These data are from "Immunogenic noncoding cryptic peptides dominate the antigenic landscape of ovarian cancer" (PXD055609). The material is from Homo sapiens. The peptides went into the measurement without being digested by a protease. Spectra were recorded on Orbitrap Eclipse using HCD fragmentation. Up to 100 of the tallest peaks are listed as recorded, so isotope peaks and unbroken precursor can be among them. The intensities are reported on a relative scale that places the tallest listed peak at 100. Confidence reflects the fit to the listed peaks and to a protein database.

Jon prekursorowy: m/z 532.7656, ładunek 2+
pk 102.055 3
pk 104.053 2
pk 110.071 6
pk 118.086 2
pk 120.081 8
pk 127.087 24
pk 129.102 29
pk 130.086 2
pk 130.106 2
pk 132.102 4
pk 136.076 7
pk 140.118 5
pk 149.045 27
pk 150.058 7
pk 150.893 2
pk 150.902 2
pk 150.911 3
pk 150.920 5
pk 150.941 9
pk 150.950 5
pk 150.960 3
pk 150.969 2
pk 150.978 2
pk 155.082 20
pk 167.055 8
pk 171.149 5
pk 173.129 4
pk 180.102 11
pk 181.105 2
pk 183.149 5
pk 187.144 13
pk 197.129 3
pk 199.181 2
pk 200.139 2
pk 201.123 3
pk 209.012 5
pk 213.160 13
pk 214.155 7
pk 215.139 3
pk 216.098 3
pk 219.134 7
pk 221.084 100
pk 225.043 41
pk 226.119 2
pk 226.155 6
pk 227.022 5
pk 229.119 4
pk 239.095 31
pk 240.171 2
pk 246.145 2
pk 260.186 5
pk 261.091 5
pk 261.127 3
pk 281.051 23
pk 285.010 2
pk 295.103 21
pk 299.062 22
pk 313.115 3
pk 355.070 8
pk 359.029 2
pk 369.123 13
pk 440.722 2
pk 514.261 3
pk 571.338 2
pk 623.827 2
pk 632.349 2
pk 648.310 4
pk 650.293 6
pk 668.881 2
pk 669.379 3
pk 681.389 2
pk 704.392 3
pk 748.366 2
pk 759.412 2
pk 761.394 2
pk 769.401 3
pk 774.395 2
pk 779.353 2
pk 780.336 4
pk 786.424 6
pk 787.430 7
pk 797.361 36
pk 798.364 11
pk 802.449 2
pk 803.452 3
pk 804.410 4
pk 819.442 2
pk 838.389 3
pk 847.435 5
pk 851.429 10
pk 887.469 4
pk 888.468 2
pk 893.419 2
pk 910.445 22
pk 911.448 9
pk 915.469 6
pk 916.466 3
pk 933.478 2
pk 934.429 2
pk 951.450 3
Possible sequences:
1) GPIFRTNEM (0.99)
Modifications: none
Mass error: +4.3 ppm
Intensity explained: 25%
Bond coverage: 6 of 8
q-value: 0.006
Neutral mass: 1063.517 Da
Residues the ladder does not order: G1-P2, T6-N7
Ion assignments: 102.055 is imm(E) | 104.053 is imm(M) | 120.081 is imm(F) | 127.087 is a2 | 150.058 is y1 | 155.082 is b2 | 240.171 is a3 | 261.091 is y2-18 | 571.338 is b5 | 650.293 is y5 | 769.401 is b7-17 | 779.353 is y6-18 | 780.336 is y6-17 | 786.424 is b7 | 797.361 is y6 | 798.364 is y6 M+1 | 887.469 is a8 | 888.468 is a8 M+1 | 893.419 is y7-17 | 910.445 is y7 | 911.448 is y7 M+1 | 915.469 is b8 | 916.466 is b8 M+1